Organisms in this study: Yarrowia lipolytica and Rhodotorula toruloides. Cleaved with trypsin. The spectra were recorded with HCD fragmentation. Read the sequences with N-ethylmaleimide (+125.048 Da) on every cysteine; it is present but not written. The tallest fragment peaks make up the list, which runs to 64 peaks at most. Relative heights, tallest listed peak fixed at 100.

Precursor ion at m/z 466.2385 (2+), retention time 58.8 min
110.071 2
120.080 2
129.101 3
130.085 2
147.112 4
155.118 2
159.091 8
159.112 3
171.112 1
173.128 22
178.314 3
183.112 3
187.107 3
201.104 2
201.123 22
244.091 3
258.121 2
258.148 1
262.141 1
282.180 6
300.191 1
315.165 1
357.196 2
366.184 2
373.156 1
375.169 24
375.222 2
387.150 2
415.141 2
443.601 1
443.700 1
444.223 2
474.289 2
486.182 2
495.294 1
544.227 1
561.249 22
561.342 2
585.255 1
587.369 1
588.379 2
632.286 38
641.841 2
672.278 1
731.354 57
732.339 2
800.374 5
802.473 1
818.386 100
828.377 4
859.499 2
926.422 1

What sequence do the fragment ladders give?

The neutral mass calculated from the precursor m/z 466.2385 and charge 2+ is 930.462 Da.

y ions in order from the C-terminus, measured from water plus a proton (19.018):
y1 147.112: +128.094 = K
y2 375.169: +228.057 = C(+125.05)
y3 561.249: +186.080 = W
y4 632.286: +71.037 = A
y5 731.354: +99.068 = V
y6 818.386: +87.032 = S
The last y ion falls 113.08 short of MH+, which corresponds to L/I

From a start of one proton (1.007), the b ions read from the N-terminal end:
b2 201.123: +200.116 = a gap (could be L/I + S, or T + V, in either order)
b3 300.191: +99.068 = V

The sequence assigned to this spectrum is ISVAWCK, and its computed mass is 930.463 Da. These steps cannot tell L from I.

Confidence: secure, 99%
Explained peaks: y1-H2O 129.10 | y1-NH3 130.09 | y1 147.11 | imm W 159.09 | internal-SV-CO 159.11 | internal-VA 171.11 | a2 173.13 | b2-H2O 183.11 | internal-SV 187.11 | b2 201.12 | internal-AW 258.12 | b3-H2O 282.18 | b3 300.19 | y5++ 366.18 | y2 375.17 | internal-WC-CO 387.15 | internal-WC 415.14 | internal-SVAW 444.22 | internal-AWC 486.18 | y3-NH3 544.23 | y3 561.25 | y4 632.29 | y5 731.35 | y6-H2O 800.37 | y6 818.39